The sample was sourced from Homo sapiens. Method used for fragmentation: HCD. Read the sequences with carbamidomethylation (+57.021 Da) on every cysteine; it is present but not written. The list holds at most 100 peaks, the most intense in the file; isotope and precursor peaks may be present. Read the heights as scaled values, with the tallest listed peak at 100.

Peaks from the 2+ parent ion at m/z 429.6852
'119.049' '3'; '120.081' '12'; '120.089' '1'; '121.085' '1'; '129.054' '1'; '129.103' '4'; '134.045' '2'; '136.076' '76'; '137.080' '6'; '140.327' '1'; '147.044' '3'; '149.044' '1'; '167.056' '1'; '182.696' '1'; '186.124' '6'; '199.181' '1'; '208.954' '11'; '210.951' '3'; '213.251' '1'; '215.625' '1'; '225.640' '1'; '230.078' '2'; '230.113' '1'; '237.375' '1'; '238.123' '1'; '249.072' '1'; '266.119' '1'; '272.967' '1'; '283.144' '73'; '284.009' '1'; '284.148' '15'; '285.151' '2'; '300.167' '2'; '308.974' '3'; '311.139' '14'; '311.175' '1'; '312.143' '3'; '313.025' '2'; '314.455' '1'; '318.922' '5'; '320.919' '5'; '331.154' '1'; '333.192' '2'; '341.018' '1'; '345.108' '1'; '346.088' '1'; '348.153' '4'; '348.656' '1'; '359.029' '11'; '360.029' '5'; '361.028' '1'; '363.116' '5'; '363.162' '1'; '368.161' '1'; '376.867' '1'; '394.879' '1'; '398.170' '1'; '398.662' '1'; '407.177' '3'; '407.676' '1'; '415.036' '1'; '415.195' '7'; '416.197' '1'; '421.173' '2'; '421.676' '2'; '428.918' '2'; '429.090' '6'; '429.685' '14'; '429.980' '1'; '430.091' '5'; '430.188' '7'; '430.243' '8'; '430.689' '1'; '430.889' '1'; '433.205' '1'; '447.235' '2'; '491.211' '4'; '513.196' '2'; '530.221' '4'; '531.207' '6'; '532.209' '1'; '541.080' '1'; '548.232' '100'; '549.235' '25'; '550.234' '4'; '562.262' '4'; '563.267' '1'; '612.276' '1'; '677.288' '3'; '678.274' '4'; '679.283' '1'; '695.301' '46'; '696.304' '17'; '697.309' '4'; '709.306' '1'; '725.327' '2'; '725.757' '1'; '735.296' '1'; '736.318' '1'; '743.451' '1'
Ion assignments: y1 +D 134.045; y2 +D 249.072; y3 +N 363.116; y4 +K 491.211; y5 +G 548.232; y6 +F 695.301; y6++ 348.153; b2 +YF 311.139; b3 +G 368.161; b6 +KND 725.327; y3-H2O 345.108; y3-NH3 346.088; y5-H2O 530.221; y5-NH3 531.207; y6-H2O 677.288; y6-NH3 678.274; a2 283.144; precursor-NH3++ 421.173; precursor++ 429.685; internal-GK 186.124; internal-ND 230.078; internal-GKN 300.167; internal-FGK 333.192; internal-GKND 415.195; internal-FGKN 447.235; Imm-F 120.081; Imm-Y 136.076; Imm-F 13C 121.085; Imm-Y 13C 137.080; a2 13C 284.148; a2 13C2 285.151; b2 13C 312.143; y6++ 13C 348.656; internal-GKND 13C 416.197; precursor-NH3++ 13C 421.676; precursor++ 13C 430.188; precursor++ 13C2 430.689; y5-NH3 13C 532.209; y5 13C 549.235; y5 13C2 550.234; y6-NH3 13C 679.283; y6 13C 696.304; y6 13C2 697.309
Candidate peptides:
1) YFGKNDD: 99%
Calculated mass: 857.3555 Da
Error: +0.3 ppm
Intensity explained: 82%
Backbone bonds with an ion: 6 of 6